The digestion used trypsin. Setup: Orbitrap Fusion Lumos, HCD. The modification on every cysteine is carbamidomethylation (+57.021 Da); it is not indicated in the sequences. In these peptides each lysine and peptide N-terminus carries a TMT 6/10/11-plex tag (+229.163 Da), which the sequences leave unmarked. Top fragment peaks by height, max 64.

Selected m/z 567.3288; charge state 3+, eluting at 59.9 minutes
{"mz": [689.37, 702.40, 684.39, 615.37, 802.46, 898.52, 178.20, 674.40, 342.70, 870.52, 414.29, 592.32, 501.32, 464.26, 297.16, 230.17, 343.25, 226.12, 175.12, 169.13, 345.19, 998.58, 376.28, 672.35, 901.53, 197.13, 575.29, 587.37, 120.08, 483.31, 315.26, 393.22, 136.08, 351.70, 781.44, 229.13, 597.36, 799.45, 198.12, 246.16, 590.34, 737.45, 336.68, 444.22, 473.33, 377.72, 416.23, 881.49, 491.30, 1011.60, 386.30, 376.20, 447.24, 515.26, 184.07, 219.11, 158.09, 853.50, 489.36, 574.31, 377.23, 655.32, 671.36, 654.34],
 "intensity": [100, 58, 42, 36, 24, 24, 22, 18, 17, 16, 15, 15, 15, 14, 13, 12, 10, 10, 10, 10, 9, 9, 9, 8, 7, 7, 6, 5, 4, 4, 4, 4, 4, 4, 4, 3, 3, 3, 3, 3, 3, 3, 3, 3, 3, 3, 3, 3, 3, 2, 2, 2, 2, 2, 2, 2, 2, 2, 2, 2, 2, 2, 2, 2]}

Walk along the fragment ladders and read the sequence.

Precursor (3+) at m/z 567.3288: neutral mass 1698.965 Da.

y series, C-terminal residue first, counted from water plus a proton (19.018):
y1 175.12: +156.10 = R
y2 246.16: +71.04 = A
y3 393.22: +147.06 = F
y4 464.26: +71.04 = A
y5 592.32: +128.06 = Q
y6 689.37: +97.05 = P
y7 802.46: +113.09 = L/I
y8 901.53: +99.07 = V
y9 998.58: +97.05 = P
The last y ion falls 701.39 short of MH+, which corresponds to a stretch that the mass alone does not identify

From the N-terminus, the b series, with one proton (1.007) as its origin:
b1 343.25: +342.24 = L/I with the terminal +229.16
b2 414.29: +71.04 = A
b3 501.32: +87.03 = S
b4 615.37: +114.05 = N
b5 702.40: +87.03 = S
b6 799.45: +97.05 = P
b7 898.52: +99.07 = V
b8 1011.60: +113.08 = L/I

Record: peptide LASNSPVLPQAFAR, matched; mass 1698.962 Da, calculated. The mass differences alone cannot distinguish L from I.

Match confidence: firm, 99%
Identified fragments:
imm(F)	120.08
y1-NH3	158.09
internal-PV-CO	169.13
y1	175.12
internal-PV	197.13
internal-PQ-CO	198.12
internal-AF	219.11
internal-PQ	226.12
y2-NH3	229.13
tag ion	230.17
y2	246.16
internal-PQA	297.16
a1	315.26
y6-NH3^2+	336.68
b1	343.25
y6^2+	345.19
y3-NH3	376.20
a2	386.30
y3	393.22
b2	414.29
internal-PQAF	444.22
y4-NH3	447.24
y4	464.26
a3	473.33
b3-H2O	483.31
b3	501.32
internal-PQAFA	515.26
y5-NH3	575.29
a4	587.37
y5	592.32
b4-H2O	597.36
b4	615.37
y6-NH3	672.35
a5	674.40
b5-H2O	684.39
y6	689.37
b5	702.40
b6-H2O	781.44
b6	799.45
y7	802.46
a7	870.52
b7-NH3	881.49
b7	898.52
y8	901.53
y9	998.58
b8	1011.60